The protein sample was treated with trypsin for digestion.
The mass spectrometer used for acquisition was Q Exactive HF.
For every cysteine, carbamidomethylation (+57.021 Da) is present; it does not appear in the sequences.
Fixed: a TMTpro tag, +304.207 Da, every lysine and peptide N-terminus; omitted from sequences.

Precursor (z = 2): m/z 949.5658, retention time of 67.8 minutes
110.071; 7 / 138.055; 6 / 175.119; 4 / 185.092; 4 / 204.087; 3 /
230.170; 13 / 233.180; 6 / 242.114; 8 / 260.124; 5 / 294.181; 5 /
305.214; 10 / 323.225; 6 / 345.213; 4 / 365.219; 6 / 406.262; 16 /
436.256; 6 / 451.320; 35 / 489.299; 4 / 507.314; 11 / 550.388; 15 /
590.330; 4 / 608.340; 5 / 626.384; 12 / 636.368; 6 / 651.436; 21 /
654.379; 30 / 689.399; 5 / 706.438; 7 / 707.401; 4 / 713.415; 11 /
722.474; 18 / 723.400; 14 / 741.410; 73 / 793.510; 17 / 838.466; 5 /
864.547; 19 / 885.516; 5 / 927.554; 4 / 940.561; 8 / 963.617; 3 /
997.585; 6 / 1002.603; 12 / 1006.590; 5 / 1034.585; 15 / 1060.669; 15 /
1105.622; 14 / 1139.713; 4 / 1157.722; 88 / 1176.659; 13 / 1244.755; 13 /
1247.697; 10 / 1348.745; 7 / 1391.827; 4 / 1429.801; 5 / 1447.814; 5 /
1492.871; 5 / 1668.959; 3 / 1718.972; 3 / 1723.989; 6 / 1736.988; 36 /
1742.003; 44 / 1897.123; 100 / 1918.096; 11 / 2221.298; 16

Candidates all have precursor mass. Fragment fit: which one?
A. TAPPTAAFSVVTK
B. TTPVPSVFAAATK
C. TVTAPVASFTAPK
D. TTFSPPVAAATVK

Answer: D
Tally of matched b and y ions: 6 for A, 6 for B, 4 for C and 23 for D.

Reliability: 99%
Fragment annotation:
451.320  y1
550.388  y2
651.436  y3
722.474  y4
793.510  y5
864.547  y6
963.617  y7
1060.669  y8
1157.722  y9
1244.755  y10
1391.827  y11
1492.871  y12
406.262  b1
507.314  b2
654.379  b3
741.410  b4
838.466  b5
1034.585  b7
1105.622  b8
1176.659  b9
1247.697  b10
1348.745  b11
1447.814  b12
1139.713  y9-H2O
489.299  b2-H2O
636.368  b3-H2O
723.400  b4-H2O
1429.801  b12-H2O
626.384  a3
713.415  a4
1006.590  a7
940.561  prec-H2O++
185.092  internal SP
294.181  internal PPV
365.219  internal PPVA
436.256  internal PPVAA
305.214  tag ion